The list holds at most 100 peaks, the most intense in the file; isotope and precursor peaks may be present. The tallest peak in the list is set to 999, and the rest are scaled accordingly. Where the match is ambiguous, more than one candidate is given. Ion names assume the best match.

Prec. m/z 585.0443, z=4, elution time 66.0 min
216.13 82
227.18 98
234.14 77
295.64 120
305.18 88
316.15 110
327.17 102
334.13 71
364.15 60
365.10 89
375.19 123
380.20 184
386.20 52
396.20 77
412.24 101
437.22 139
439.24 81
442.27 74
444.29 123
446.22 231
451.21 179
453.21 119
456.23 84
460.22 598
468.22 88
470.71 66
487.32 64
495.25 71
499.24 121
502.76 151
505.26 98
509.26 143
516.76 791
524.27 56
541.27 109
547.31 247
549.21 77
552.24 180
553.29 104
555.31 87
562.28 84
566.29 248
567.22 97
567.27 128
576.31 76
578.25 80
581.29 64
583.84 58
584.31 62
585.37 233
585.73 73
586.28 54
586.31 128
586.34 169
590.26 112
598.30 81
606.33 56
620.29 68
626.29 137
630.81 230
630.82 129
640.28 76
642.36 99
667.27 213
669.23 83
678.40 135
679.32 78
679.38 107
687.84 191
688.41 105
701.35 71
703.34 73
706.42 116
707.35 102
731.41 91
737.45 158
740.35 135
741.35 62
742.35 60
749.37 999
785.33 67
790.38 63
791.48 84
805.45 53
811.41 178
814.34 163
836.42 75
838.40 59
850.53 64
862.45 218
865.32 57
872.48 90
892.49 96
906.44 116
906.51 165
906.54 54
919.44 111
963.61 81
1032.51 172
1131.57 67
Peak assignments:
  234.14 y2
  305.18 y3
  547.31 y5
  749.37 y7
  375.19 y7^2
  862.45 y8
  453.21 b4
  590.26 b5
  295.64 b5^2
  703.34 b6
  790.38 b7
  919.44 b8
  460.22 b8^2
  1032.51 b9
  516.76 b9^2
  1131.57 b10
  566.29 b10^2
  630.81 b11^2
  687.84 b12^2
  838.40 b15^2
  216.13 y2-18
  701.35 y13-17^2
  451.21 b8-18^2
  679.32 b12-17^2
  562.28 a5
  316.15 internal LSD
Top hit: HLSDHLSELVENTLSDLEASK - 99%
Molecular formula: C99H161N27O38; Precursor mass error: -0.6 ppm; Bond coverage: 15 of 20; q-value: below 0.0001

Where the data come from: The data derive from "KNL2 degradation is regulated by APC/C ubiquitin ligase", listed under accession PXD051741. The sample originates from Arabidopsis thaliana. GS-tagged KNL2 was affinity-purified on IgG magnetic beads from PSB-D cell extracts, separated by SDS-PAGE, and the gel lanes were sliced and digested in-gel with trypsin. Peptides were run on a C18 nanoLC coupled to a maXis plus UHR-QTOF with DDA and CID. The sample: extract: IgG bead affinity purification, in-gel tryptic digest. Proteins were cut into peptides with trypsin. Spectra were acquired on maXis.